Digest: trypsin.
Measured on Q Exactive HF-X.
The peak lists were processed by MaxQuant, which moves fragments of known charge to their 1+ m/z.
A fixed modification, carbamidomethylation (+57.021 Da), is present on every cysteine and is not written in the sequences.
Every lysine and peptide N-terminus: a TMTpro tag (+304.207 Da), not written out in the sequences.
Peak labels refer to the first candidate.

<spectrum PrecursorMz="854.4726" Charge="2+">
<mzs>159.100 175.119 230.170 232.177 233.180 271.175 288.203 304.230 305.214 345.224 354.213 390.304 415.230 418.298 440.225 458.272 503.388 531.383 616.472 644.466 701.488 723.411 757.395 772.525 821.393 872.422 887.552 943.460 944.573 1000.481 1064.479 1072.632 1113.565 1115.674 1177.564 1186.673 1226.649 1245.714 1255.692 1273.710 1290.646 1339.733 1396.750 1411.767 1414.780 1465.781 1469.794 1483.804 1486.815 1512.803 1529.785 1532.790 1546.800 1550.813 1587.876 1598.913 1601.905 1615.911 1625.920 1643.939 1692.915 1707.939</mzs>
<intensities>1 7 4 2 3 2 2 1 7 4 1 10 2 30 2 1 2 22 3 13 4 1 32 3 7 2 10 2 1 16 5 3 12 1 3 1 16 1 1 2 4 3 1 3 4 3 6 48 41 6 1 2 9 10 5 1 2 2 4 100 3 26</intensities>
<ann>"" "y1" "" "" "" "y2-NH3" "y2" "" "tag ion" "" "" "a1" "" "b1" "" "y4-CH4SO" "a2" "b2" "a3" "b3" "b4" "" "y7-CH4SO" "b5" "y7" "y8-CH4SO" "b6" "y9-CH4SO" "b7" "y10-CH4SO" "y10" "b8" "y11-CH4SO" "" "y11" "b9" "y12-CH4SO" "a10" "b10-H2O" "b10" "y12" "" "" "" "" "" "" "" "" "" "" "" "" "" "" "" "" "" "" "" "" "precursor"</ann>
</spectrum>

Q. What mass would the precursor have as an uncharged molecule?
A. 1706.931 Da. Working: subtract the proton mass 1.00728 from the m/z, then multiply by 2.

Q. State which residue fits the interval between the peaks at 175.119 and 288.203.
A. Observed difference: 113.084. Matching residue: leucine or isoleucine (L/I). Residue mass: 113.084.

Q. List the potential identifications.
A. LLIGADGQNSM[Oxidation]IR (confident, 99%)

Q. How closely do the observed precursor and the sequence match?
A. Error -0.2 ppm vs. calculated m/z 854.4728.

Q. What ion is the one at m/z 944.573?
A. The ion b7 accounts for m/z 944.573: the first 7 residues (LLIGADG), charge 1+.